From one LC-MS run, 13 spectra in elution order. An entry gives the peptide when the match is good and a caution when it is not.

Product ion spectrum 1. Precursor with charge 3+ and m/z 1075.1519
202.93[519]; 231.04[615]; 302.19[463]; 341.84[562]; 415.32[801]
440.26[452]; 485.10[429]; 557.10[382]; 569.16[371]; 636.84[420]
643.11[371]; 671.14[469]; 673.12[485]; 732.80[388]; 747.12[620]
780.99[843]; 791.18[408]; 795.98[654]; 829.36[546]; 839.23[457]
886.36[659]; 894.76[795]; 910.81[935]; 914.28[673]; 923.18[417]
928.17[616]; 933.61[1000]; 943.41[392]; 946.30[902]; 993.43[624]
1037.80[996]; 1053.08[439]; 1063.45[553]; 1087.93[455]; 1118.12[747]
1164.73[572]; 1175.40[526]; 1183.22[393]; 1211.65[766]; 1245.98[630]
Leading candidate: TEADNTTAANSGGGGVGSGTSSGGGASAN(deam)GTATPARR (80%)
Fragment annotation:
671.14  y6
829.36  y8
415.32  y8++
839.23  y19++
910.81  y21++
1118.12  y27++
1175.40  y28++
1245.98  y30++
231.04  b2
302.19  b3
202.93  a2

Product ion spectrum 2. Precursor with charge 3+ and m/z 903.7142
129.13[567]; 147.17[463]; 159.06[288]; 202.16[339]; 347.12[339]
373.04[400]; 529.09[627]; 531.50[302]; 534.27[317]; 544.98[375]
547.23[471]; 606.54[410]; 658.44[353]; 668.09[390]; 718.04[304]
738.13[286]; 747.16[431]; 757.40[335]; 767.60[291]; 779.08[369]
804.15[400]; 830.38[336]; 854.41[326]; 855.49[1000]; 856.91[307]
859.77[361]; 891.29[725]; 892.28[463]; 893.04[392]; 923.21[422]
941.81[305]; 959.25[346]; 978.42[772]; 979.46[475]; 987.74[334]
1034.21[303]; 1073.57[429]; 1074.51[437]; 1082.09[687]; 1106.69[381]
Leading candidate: TDNSEPQN(deam)GNTGWSNQSSGSQNAAEK (70%) or TDNSEPQNGN(deam)TGWSNQSSGSQNAAEK (15%)
Fragment annotation, assuming the first:
147.17  y1
347.12  y3
804.15  y8
891.29  y9
978.42  y10
1106.69  y11
1082.09  y21++
547.23  b5
129.13  y1-H2O
738.13  y14-H2O++
767.60  y15-NH3++
747.16  y7 or y14++
159.06  imm. W
892.28  y9 isotope
979.46  y10 isotope

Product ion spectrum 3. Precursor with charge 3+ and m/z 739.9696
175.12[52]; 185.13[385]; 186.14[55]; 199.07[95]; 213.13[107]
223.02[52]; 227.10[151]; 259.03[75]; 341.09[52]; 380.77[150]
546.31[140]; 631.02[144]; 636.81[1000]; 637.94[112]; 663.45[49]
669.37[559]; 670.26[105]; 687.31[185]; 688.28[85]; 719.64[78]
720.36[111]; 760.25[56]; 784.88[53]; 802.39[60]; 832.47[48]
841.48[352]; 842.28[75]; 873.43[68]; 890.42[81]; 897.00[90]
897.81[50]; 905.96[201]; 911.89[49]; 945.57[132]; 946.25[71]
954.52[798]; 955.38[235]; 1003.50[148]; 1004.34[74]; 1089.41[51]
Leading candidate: IVPENEYS(ph)DSEDEGEGGRR (95%)
Chemical formula: C86H133N26O41P
Fragment annotation:
175.12  y1
380.77  y7++
546.31  y10++
687.31  y12++
890.42  y15++
1003.50  y17++
669.37  y17+++
213.13  b2
841.48  y15-H3PO4++
905.96  y16-H3PO4++
185.13  a2
631.02  y16-H2O+++ or y6
636.81  y17-H3PO4+++ or y16+++
954.52  y17-H3PO4++ or y16++

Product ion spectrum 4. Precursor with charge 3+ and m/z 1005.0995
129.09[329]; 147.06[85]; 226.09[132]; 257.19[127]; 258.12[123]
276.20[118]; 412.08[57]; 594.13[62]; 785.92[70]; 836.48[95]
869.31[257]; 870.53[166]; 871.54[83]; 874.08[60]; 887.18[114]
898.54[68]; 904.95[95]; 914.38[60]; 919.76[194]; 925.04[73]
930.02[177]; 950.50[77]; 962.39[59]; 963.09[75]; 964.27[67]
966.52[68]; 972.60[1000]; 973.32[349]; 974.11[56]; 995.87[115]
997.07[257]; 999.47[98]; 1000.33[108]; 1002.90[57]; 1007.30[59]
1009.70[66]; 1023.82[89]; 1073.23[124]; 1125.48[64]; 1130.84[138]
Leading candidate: KKPSQVMNFDS(ph)EEEDTAKPMSYDEK (65%) or KKPSQVMNFDSEEEDT(ph)AKPMSYDEK (15%) or KKPS(ph)QVMNFDSEEEDTAKPMSYDEK (5%)
Protein match: Homeotic protein female sterile (fs(1)h, P13709)
Fragment annotation, assuming the first:
147.06  y1
276.20  y2
869.31  y7
836.48  y14++
962.39  y24+++
257.19  b2
973.32  b16++
1073.23  b18++
930.02  y24-H3PO4+++
874.08  b15-H3PO4++
1023.82  b18-H3PO4++
129.09  y1-H2O or b2++
919.76  y15++ or y23+++
1000.33  b17-NH3++ or b17-H2O++
972.60  prec-H3PO4+++

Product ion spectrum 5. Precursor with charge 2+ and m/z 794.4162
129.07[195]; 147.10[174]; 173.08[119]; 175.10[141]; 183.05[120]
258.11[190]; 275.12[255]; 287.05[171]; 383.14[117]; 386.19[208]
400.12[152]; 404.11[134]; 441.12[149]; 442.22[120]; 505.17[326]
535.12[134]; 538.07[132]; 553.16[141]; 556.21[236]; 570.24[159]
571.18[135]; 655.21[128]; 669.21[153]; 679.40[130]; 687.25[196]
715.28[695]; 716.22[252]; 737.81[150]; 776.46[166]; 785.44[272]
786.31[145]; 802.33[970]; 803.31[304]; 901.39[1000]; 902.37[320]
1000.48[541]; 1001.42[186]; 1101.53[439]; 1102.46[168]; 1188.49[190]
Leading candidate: IN(deam)GNSTVVSPLTEQK (98%)
Chemical formula: C67H114N18O26
Protein match: SD06626p (Chro, Q8T9D1)
Fragment annotation:
147.10  y1
275.12  y2
404.11  y3
505.17  y4
715.28  y6
802.33  y7
901.39  y8
1000.48  y9
1101.53  y10
1188.49  y11
737.81  y14++
400.12  b4
687.25  b7
129.07  y1-H2O
386.19  y3-H2O
383.14  b4-NH3
570.24  b6-H2O
669.21  b7-H2O
258.11  a3 or y2-NH3
785.44  prec-H2O++
716.22  y6 isotope
803.31  y7 isotope
902.37  y8 isotope
1001.42  y9 isotope
1102.46  y10 isotope

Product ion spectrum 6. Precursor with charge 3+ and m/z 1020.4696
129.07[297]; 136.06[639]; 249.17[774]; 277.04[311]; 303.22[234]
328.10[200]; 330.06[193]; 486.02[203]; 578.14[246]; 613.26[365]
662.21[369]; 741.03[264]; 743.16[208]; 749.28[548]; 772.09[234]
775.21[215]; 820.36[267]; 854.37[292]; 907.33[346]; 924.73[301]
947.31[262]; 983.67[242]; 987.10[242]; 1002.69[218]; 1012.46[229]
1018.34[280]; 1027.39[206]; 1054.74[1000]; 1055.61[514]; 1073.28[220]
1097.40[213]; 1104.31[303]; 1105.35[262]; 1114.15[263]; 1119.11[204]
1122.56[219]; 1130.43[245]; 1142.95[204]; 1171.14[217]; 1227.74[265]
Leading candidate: LYDDVNLSAMHGSN(deam)GSSTSTNSASFIVQR (85%)
Chemical formula: C127H199N37O49S
Fragment annotation:
662.21  y5
749.28  y6
820.36  y7
907.33  y8
1122.56  y10
1114.15  y22++
1227.74  y24++
277.04  b2
249.17  a2
578.14  a5
743.16  y22+++ or y14++
136.06  imm. Y

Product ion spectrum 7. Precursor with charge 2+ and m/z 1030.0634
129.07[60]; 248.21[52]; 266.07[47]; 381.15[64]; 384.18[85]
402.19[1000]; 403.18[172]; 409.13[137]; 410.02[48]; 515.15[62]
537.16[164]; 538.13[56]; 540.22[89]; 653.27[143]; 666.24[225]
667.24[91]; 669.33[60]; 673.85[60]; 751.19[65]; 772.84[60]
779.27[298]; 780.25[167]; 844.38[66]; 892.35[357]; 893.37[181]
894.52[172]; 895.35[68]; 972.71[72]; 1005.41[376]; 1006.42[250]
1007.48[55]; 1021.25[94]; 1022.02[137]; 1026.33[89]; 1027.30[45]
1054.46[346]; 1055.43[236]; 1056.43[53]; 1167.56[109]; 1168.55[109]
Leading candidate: N(deam)GVHQEIILPLSNQIPGTK (95%)
Chemical formula: C91H151N25O29
Protein match: Integrator complex subunit 6 (IntS6, Q9W485)
Fragment annotation:
248.21  y2
402.19  y4
515.15  y5
844.38  y8
1054.46  y10
1167.56  y11
972.71  y18++
409.13  b4
537.16  b5
666.24  b6
779.27  b7
892.35  b8
1005.41  b9
772.84  b14++
129.07  y1-H2O
384.18  y4-H2O
381.15  a4
751.19  a7
1021.25  prec-H2O++
1022.02  prec-NH3++
403.18  y4 isotope
410.02  b4 isotope
538.13  b5 isotope
667.24  b6 isotope
780.25  b7 isotope
893.37  b8 isotope
1006.42  b9 isotope
1055.43  y10 isotope

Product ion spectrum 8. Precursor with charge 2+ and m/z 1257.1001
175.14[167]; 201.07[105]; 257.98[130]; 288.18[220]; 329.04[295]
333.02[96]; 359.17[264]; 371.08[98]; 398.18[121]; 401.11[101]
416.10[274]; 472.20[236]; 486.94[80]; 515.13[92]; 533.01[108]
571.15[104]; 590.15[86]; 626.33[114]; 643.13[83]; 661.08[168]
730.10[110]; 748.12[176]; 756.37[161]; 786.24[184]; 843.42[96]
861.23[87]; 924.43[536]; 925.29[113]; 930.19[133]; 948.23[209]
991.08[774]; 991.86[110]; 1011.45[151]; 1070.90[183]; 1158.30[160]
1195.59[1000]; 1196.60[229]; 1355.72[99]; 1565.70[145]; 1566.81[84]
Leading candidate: SIN(deam)GC(cam)PC(cam)ASPIC(cam)PSSPAGQVLALR (95%)
Chemical formula: C104H173N31O35S3
Protein match: Heat shock protein 26 (Hsp26, P02517)
Fragment annotation:
175.14  y1
288.18  y2
359.17  y3
472.20  y4
571.15  y5
756.37  y7
924.43  y9
1011.45  y10
1195.59  y12
1355.72  y13
1565.70  y15
991.08  y19++
1070.90  y20++
201.07  b2
533.01  b5
861.23  b8
948.23  b9
1158.30  b11
515.13  b5-H2O
930.19  b9-H2O
925.29  y9 isotope
1196.60  y12 isotope
1566.81  y15 isotope

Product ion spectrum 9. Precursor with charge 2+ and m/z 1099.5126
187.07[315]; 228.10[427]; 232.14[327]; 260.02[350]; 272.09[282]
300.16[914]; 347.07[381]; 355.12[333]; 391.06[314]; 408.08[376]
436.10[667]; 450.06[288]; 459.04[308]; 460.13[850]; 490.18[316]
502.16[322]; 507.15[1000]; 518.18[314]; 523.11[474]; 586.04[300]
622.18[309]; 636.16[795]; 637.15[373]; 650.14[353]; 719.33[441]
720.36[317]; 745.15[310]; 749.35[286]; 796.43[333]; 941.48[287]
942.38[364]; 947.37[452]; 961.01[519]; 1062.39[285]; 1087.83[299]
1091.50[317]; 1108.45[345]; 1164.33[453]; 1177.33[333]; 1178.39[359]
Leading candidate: IWC(cam)FGPDGTGPNFILDC(cam)TK (85%)
Chemical formula: C99H144N24O29S2
Fragment annotation:
408.08  y3
523.11  y4
636.16  y5
749.35  y6
1164.33  y10
719.33  y13++
796.43  y15++
300.16  b2
460.13  b3
272.09  a2
637.15  y5 isotope

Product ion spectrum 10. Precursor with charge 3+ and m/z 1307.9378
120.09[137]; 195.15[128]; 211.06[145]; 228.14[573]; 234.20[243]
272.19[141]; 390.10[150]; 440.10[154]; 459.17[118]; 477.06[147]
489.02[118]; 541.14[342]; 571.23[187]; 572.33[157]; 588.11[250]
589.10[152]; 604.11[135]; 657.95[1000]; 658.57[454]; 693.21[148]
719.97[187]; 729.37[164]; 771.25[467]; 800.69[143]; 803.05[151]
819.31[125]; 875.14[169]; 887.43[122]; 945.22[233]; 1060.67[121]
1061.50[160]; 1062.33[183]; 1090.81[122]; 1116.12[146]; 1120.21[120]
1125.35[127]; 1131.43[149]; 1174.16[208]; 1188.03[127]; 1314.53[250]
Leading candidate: VQFNDTLTSTFEYPSEASMTIEDPPYADPFGHVSK via the M+1 peak (60%)
Fragment annotation:
234.20  y2
771.25  y7
1314.53  y12
657.95  y12++
1188.03  y22++
228.14  b2
489.02  b4
604.11  b5
1125.35  b20++
211.06  b2-NH3
120.09  imm. F

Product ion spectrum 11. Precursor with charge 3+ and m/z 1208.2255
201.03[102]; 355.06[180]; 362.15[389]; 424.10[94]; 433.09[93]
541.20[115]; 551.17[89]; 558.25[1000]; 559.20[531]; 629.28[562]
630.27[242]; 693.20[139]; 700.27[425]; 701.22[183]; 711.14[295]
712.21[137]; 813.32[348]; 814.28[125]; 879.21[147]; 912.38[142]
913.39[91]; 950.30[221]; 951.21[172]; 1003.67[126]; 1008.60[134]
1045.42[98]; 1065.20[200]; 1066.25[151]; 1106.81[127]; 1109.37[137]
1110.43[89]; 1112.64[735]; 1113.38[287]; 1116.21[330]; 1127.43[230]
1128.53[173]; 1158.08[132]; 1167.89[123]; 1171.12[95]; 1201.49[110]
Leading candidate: YDSETDPAADPDTDATGDSLEQSLSQVIAAPVTNK via the M+1 peak (90%)
Chemical formula: C151H237N39O64
Protein match: Tyrosine-protein kinase Abl (Abl, P00522)
Fragment annotation:
362.15  y3
558.25  y5
629.28  y6
700.27  y7
813.32  y8
912.38  y9
1127.43  y11
711.14  b6
879.21  b8
950.30  b9
541.20  y5-NH3
693.20  b6-H2O
1065.20  b10 or y21++
630.27  y6 isotope
701.22  y7 isotope
712.21  b6 isotope
814.28  y8 isotope
913.39  y9 isotope
951.21  b9 isotope
1128.53  y11 isotope

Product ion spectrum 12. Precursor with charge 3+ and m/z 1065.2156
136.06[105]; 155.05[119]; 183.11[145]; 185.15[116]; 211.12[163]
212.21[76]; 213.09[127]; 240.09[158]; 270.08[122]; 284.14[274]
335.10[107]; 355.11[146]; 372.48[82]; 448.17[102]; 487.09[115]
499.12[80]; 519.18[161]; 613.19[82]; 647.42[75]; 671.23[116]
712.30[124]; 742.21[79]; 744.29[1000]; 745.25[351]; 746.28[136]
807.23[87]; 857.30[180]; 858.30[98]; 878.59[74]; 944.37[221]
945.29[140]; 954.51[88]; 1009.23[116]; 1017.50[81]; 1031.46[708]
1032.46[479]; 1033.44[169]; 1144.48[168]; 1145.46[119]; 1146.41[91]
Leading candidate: LVAAPLFELYDNSQGYGPIISSLPQALC(cam)R via the M+1 peak (45%) or LVAAPLFELYDN(deam)SQGYGPIISSLPQALC(cam)R (35%) or LVAAPLFELYDNSQ(deam)GYGPIISSLPQALC(cam)R (10%)
Protein match: Cleavage and polyadenylation specificity factor subunit 5 (Cpsf5, Q0E8G6)
Fragment annotation, assuming the first:
335.10  y2
448.17  y3
519.18  y4
647.42  y5
744.29  y6
857.30  y7
944.37  y8
1031.46  y9
1144.48  y10
213.09  b2
284.14  b3
355.11  b4
712.30  b7
954.51  b9
185.15  a2
136.06  imm. Y
745.25  y6 isotope
858.30  y7 isotope
945.29  y8 isotope
1032.46  y9 isotope
1145.46  y10 isotope

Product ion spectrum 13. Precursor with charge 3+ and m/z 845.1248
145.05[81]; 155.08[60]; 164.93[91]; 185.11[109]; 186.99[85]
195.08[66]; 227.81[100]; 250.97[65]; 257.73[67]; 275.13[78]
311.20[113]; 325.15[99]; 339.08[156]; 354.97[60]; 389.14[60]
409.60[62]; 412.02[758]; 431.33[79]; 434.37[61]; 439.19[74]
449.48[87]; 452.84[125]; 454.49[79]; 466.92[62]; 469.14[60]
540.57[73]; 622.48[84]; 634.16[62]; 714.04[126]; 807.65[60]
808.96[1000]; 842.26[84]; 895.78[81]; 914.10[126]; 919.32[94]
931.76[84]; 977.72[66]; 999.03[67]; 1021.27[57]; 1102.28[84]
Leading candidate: unidentified

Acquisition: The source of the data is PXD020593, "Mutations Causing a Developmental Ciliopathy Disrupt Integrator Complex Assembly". The study's record names Drosophila melanogaster and Homo sapiens. Experimental condition: strain: S2. Peptides were produced with trypsin as the protease. The measurements were made on Orbitrap Fusion. Fragment tolerance: 0.5 m/z.